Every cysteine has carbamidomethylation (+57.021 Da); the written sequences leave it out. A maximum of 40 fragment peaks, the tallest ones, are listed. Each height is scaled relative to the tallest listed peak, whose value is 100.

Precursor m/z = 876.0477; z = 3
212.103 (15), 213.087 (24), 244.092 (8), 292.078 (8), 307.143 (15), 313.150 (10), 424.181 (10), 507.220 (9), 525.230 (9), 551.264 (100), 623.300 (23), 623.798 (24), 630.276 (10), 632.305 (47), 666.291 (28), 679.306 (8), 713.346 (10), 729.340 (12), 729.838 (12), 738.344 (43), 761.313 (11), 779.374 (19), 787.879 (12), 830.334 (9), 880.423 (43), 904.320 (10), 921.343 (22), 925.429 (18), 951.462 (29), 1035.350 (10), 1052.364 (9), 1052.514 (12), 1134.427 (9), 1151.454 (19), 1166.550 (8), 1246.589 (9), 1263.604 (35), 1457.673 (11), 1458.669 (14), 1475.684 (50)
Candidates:
* AINESDMCMVPDPNTATIDPFCK	confident, 99%
PTMs: only the fixed ones
Elemental formula: C109H172N28O39S4
Calculated mass: 2625.1219 Da
Cleavages seen: 14 of 22
Protein match: Glutamine synthetase (glnA, P77961)
Annotated peaks: 212.103 (internal PN), 213.087 (internal PD), 244.092 (internal NE), 292.078 (internal MC), 307.143 (y2), 313.150 (internal PNT), 424.181 (internal PDPN), 525.230 (internal PDPNT), 551.264 (y4), 623.300 (y11-18(2+)), 623.798 (y11-17(2+)), 630.276 (b6), 632.305 (y11(2+)), 666.291 (y5), 729.340 (y13-18(2+)), 729.838 (y13-17(2+)), 738.344 (y13(2+)), 761.313 (b7), 779.374 (y6), 787.879 (y14(2+)), 880.423 (y7), 904.320 (b8-17), 921.343 (b8), 951.462 (y8), 1035.350 (b9-17), 1052.514 (y9), 1134.427 (b10-17), 1151.454 (b10), 1166.550 (y10), 1263.604 (y11), 1457.673 (y13-18), 1458.669 (y13-17), 1475.684 (y13)

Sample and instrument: The biological source of the sample is Synechocystis sp. PCC 6803 substr. GT-S. Recorded for this sample: treatment: BS3 chemical cross-linking. Protein digestion was performed with trypsin. Which instrument? Q Exactive HF.